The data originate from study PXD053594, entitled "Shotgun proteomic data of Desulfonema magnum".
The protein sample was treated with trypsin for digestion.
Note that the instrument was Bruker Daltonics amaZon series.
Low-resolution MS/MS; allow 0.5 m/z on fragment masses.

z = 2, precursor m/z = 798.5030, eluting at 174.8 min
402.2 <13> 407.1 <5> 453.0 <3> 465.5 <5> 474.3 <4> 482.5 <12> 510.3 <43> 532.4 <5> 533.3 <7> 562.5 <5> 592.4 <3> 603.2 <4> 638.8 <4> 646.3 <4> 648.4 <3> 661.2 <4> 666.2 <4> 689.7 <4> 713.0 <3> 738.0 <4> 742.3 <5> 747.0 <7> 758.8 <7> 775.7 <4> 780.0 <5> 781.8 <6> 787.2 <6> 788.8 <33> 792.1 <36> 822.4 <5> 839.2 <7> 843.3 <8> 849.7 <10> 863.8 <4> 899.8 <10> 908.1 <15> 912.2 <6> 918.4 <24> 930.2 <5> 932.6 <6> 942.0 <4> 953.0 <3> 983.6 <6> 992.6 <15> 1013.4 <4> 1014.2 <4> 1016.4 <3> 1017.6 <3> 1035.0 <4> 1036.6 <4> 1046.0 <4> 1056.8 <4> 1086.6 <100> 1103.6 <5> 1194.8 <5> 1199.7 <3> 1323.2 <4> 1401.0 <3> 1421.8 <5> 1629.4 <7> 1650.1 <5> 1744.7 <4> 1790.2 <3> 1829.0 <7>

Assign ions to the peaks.
mz,ion
402.2,y3
482.5,a5
510.3,b5
533.3,y4
646.3,y5
843.3,y7-NH3
849.7,b8
932.6,b9-H2O
1086.6,y9
1194.8,b11
1199.7,y10
1421.8,b13

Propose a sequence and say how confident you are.
LGILIPELTIMQVR [99%]

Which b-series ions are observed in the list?
b5, b8, b11 and b13.